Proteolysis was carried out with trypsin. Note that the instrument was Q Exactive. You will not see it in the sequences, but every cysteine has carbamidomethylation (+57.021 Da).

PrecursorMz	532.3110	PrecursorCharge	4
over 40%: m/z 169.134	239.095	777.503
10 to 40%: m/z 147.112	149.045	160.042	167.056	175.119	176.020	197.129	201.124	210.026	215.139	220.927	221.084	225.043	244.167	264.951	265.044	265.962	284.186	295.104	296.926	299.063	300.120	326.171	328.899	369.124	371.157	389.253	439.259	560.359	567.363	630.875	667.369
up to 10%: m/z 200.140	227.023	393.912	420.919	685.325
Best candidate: PVELLDAKPSDALPIHLVAK - very likely
PTMs: none | Elemental formula: C98H164N24O28 | Mass error: +0.1 ppm | Explained intensity: 41% | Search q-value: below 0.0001 | Residues the ladder does not order: P1-V2, L5-D6, A7-K8, P9-L13, P14-I15, H16-A19
Peak annotations:
mz,ion
147.112,y1
169.134,a2
197.129,b2
200.140,y2-H2O
201.124,y2-NH3
284.186,y5++
300.120,int(PSD)
326.171,b3
371.157,int(PSDA)
389.253,y7++
420.919,y12+++
439.259,b4
560.359,int(PIHLV)
567.363,y5
630.875,y12++
667.369,b6
777.503,y7